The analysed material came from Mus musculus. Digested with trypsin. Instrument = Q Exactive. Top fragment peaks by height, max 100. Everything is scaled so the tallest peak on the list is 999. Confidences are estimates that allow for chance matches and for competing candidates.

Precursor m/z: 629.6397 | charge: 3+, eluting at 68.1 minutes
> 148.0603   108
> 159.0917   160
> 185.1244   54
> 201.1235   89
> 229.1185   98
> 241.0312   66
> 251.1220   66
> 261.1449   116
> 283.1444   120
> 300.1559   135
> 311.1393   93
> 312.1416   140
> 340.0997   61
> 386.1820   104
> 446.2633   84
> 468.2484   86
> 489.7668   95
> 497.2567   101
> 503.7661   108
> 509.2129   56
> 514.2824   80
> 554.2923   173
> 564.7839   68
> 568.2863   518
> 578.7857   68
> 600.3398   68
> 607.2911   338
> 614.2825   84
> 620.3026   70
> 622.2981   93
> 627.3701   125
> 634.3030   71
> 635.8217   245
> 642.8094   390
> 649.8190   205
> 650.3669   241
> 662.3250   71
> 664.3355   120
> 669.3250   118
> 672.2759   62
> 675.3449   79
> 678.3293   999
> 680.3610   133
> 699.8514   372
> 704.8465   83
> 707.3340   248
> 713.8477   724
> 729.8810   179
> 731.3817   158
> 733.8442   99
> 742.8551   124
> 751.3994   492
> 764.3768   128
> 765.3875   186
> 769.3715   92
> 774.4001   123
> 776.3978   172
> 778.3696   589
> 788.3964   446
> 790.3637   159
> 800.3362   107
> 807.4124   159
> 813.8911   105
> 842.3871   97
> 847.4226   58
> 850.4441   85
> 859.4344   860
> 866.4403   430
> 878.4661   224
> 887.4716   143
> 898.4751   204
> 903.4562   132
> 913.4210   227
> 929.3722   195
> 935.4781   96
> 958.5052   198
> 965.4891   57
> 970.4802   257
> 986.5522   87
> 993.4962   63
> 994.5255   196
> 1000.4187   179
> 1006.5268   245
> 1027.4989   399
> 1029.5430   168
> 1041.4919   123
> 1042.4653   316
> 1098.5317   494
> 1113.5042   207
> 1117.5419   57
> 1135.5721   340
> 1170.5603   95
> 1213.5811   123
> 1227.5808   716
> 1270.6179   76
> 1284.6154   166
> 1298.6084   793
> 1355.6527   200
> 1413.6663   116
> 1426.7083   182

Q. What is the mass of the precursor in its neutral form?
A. The m/z less the proton mass (1.00728), all multiplied by 3, is 1885.897 Da.

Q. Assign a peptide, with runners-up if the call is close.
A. {"AAWGKIGGHGAEYGAEALE": 0.99}

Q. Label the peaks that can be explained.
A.
y1+: 148.0603
y2+: 261.1449
b4+: 386.1820
b5+: 514.2824
b6+: 627.3701
b9+: 878.4661
b10+: 935.4781
b10++: 468.2484
b11+: 1006.5268
b11++: 503.7661
b12+: 1135.5721
b12++: 568.2863
b13++: 649.8190
b14+: 1355.6527
b14++: 678.3293
b15+: 1426.7083
b15++: 713.8477
b16++: 778.3696
b17++: 813.8911
y15-NH3++: 742.8551
b5-NH3+: 497.2567
b12-H2O+: 1117.5419
b14-H2O++: 669.3250
b15-H2O++: 704.8465
b16-H2O++: 769.3715
W immonium: 159.0917

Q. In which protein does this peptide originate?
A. Hemoglobin subunit alpha (Hba, P01942), residues 13 to 31; the same sequence is also encoded elsewhere (other genes: 5).